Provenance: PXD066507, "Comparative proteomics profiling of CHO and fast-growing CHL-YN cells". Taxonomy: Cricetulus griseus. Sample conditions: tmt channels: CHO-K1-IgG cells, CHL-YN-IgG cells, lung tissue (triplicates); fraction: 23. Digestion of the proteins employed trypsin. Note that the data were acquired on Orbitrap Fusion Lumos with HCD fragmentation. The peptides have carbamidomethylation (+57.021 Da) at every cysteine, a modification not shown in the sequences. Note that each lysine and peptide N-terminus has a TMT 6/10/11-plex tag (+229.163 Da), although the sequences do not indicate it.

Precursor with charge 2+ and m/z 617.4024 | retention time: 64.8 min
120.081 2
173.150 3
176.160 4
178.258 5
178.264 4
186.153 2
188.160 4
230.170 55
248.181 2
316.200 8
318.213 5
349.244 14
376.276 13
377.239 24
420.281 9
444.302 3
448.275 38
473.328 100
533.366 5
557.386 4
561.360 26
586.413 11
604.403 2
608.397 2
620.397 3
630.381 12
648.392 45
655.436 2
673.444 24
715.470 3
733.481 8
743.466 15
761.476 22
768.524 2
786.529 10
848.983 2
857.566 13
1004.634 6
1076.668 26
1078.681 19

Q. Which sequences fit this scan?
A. FAISLPK [very strong]

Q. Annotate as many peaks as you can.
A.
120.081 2 Imm-F
173.150 3 ?
176.160 4 ?
178.258 5 ?
178.264 4 ?
186.153 2 ?
188.160 4 ?
230.170 55 whole tag
248.181 2 ?
316.200 8 ?
318.213 5 ?
349.244 14 a1
376.276 13 y1
377.239 24 b1
420.281 9 a2
444.302 3 ?
448.275 38 b2
473.328 100 y2
533.366 5 a3
557.386 4 ?
561.360 26 b3
586.413 11 y3
604.403 2 ?
608.397 2 precursor-H2O++
620.397 3 a4
630.381 12 b4-H2O
648.392 45 b4
655.436 2 y4-H2O
673.444 24 y4
715.470 3 ?
733.481 8 a5
743.466 15 b5-H2O
761.476 22 b5
768.524 2 y5-H2O
786.529 10 y5
848.983 2 ?
857.566 13 y6
1004.634 6 ?
1076.668 26 ?
1078.681 19 ?

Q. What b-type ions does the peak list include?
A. b1, b2, b3, b4 and b5.

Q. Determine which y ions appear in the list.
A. y1, y2, y3, y4, y5 and y6.

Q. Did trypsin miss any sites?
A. Zero.

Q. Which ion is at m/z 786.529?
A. The ion y5 accounts for m/z 786.529: the last 5 residues (ISLPK), charge 1+.